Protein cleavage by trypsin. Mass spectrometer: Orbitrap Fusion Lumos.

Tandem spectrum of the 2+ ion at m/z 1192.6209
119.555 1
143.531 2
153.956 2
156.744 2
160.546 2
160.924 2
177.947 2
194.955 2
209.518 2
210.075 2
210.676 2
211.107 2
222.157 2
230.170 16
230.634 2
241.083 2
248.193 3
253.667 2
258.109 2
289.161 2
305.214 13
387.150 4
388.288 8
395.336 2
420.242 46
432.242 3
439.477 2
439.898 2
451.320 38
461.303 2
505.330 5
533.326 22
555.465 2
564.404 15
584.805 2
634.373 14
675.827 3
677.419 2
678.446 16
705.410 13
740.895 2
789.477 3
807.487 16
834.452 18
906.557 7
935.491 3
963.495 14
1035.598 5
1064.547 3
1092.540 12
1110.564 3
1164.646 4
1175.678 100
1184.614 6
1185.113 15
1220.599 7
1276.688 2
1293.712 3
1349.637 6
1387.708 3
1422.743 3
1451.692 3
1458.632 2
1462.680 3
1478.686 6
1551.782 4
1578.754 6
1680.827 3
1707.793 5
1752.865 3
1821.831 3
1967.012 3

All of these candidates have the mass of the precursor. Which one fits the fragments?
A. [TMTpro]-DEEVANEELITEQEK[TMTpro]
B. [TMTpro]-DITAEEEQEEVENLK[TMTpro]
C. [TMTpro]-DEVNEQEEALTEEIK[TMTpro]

Option B. Ion matches (b and y): 4 for A, 17 for B and 3 for C.

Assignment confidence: 99%
Labelled peaks: EQ internal at 258.109; cleaved tag at 305.214; EEQ internal at 387.150; b1 at 420.242; y1 at 451.320; a2 at 505.330; b2 at 533.326; y2 at 564.404; b3 at 634.373; a4 at 677.419; y3 at 678.446; b4 at 705.410; y4-H2O at 789.477; y4 at 807.487; b5 at 834.452; y5 at 906.557; b6 at 963.495; y6 at 1035.598; a7 at 1064.547; b7 at 1092.540; y7 at 1164.646; b8 at 1220.599; b9 at 1349.637; b10 at 1478.686